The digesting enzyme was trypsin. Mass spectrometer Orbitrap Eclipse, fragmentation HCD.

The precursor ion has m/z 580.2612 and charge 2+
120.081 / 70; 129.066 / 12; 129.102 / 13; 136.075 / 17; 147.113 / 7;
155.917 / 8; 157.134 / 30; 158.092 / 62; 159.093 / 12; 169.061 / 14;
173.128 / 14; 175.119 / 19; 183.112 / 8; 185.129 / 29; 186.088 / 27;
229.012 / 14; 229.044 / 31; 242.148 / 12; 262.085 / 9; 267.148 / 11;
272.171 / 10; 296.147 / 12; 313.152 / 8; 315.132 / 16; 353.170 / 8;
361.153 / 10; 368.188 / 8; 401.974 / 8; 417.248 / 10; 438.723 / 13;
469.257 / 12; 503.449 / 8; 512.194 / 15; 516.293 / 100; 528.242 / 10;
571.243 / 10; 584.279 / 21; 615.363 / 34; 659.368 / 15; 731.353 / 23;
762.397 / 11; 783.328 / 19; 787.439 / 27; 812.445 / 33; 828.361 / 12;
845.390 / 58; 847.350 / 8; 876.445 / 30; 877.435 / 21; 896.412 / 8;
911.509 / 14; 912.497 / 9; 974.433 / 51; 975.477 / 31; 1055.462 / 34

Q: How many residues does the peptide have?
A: It has 9 residues.

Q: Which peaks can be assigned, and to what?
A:
y2 +FF: 313.15
y3 +R: 469.26
y4 +D: 584.28
y5 +F: 731.35
y6 +N: 845.39
y7 +E: 974.43
b2 +NA: 186.09
b3 +E: 315.13
y6-NH3: 828.36
b2-NH3: 169.06
a2: 158.09
imm(F): 120.08

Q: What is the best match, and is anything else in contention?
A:
- NAENFDRFF (0.99)

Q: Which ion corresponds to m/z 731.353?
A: The ion y5 gives the peak at m/z 731.353; it corresponds to the last 5 residues (FDRFF), charge 1+.